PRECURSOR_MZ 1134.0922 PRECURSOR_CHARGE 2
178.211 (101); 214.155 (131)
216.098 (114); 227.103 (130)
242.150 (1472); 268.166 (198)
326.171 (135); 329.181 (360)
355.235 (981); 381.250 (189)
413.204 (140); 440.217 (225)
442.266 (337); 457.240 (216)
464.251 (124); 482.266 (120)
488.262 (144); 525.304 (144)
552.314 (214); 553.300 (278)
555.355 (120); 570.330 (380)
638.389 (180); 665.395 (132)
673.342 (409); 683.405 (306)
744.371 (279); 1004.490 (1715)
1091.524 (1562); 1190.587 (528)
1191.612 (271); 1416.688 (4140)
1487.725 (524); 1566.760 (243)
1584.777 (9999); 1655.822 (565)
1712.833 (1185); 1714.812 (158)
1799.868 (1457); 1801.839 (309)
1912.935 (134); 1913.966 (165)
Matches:
1) LQLLSGAPAPEVSPYAGGAGGAGAR (0.99)
PTMs: none
Elemental formula: C99H159N29O32
Calculated mass: 2266.1706 Da
Precursor mass error: -0.3 ppm
Explained intensity: 89%
Cleavages seen: 14 of 24
Protein match: Protein YIF1 (LOC113504829, A0A7E5WS16)
Position in protein: 294-318
Species: Trichoplusia ni
Order taken from the database: L1-Q2, P10-E11, P14-Y15, G17-A19, G20-R25
Assignments: y6 488.26, y9 673.34, y10 744.37, y12 1004.49, y13 1091.52, y14 1190.59, y16 1416.69, y17 1487.73, y18 1584.78, y19 1655.82, y20 1712.83, y21 1799.87, y22 1912.94, b2 242.15, b3 355.24, b5 555.36, b7 683.41, y18-H2O 1566.76, b7-H2O 665.40, a2 214.16, int. SGA 216.10, int. PE 227.10, int. PEV 326.17, int. LSGA 329.18, int. PEVS 413.20, int. QLLS 442.27

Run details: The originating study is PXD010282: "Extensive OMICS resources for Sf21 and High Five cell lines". Organisms in this study: Spodoptera frugiperda and Trichoplusia ni. Recorded for this sample: strain: High Five; material: cells; extract: tryptic peptides, high pH reversed-phase prefractionated; method: MaxQuant Andromeda peak list, HCD FTMS. The proteins underwent trypsin digestion. Where isotope peaks gave a fragment's charge, it was converted to its singly charged m/z.